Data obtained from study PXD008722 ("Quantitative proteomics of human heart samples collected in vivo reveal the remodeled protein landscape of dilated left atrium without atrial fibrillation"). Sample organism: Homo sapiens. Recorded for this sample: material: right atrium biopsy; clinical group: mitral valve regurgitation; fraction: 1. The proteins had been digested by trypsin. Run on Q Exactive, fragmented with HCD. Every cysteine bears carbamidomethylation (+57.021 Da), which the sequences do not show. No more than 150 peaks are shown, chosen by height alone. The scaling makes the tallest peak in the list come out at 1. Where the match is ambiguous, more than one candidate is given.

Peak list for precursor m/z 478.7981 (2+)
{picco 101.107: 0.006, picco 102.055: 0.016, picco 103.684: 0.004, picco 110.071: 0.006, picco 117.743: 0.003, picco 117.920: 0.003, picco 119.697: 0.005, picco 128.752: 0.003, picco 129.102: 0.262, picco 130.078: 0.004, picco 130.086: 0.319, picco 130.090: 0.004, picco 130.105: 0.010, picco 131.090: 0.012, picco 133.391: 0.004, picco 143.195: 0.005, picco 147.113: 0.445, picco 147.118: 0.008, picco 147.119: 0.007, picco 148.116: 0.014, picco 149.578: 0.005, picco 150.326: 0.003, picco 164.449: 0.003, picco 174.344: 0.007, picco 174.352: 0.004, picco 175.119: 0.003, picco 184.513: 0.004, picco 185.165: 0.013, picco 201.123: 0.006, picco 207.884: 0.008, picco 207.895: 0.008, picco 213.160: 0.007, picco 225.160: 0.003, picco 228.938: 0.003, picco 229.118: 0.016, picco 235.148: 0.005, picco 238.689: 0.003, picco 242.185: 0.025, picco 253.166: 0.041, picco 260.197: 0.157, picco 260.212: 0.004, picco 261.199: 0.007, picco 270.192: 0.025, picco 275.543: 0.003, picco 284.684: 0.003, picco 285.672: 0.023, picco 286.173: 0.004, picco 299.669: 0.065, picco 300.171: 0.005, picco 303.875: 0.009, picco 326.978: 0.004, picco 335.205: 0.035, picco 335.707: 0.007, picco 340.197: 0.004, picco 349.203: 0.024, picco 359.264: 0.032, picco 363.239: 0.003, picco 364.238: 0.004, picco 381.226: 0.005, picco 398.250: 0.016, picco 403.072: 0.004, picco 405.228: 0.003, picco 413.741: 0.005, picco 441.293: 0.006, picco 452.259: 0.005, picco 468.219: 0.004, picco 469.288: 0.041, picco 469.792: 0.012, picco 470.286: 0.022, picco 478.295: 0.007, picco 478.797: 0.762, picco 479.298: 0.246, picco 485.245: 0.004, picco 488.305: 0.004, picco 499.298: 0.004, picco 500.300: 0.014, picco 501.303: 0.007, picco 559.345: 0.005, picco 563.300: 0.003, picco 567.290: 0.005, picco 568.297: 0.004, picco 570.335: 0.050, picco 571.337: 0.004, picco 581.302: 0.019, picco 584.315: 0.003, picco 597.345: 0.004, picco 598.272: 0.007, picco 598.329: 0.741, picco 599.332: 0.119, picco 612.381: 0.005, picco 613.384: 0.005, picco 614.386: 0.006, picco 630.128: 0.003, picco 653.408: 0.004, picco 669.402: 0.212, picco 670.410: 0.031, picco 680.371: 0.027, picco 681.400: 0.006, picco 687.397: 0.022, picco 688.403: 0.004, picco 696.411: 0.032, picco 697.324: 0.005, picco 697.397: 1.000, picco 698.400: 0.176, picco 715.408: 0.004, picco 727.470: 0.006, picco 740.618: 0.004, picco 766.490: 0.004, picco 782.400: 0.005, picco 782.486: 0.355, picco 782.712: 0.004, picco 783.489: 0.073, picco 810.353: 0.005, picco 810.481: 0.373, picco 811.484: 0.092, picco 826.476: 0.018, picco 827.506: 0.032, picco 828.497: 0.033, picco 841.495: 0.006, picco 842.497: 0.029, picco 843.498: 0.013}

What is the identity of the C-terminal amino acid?
Lysine [K].

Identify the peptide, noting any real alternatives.
1. LRQAEVIK (good)

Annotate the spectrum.
101.107 -> immonium K, 102.055 -> immonium E, 129.102 -> y1-H2O, 130.086 -> y1-NH3, 131.090 -> y1-NH3 isotope, 147.113 -> y1, 148.116 -> y1 isotope, 185.165 -> internal VI-CO, 201.123 -> internal EV-CO, 213.160 -> internal VI, 229.118 -> internal EV, 235.148 -> b4++, 242.185 -> y2-H2O, 253.166 -> b2-NH3, 260.197 -> y2, 261.199 -> y2 isotope, 270.192 -> b2, 299.669 -> b5++, 300.171 -> b5++ isotope, 340.197 -> b6-H2O++, 349.203 -> b6++, 359.264 -> y3, 381.226 -> b3-NH3, 398.250 -> b3, 413.741 -> y7-NH3++, 441.293 -> a4, 452.259 -> b4-NH3, 469.288 -> b4, 478.797 -> parent++, 479.298 -> parent++ isotope, 485.245 -> internal RQAE, 488.305 -> y4, 559.345 -> y5, 570.335 -> a5, 571.337 -> a5 isotope, 581.302 -> b5-NH3, 598.329 -> b5, 599.332 -> b5 isotope, 669.402 -> a6, 670.410 -> a6 isotope, 680.371 -> b6-NH3, 687.397 -> y6, 688.403 -> y6 isotope, 697.397 -> b6, 698.400 -> b6 isotope, 782.486 -> a7, 783.489 -> a7 isotope, 810.481 -> b7, 811.484 -> b7 isotope, 826.476 -> y7-NH3

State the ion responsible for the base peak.
m/z 697.397 corresponds to b6, i.e. the first 6 residues (LRQAEV), charge 1+.

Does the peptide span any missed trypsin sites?
1 missed, following R2.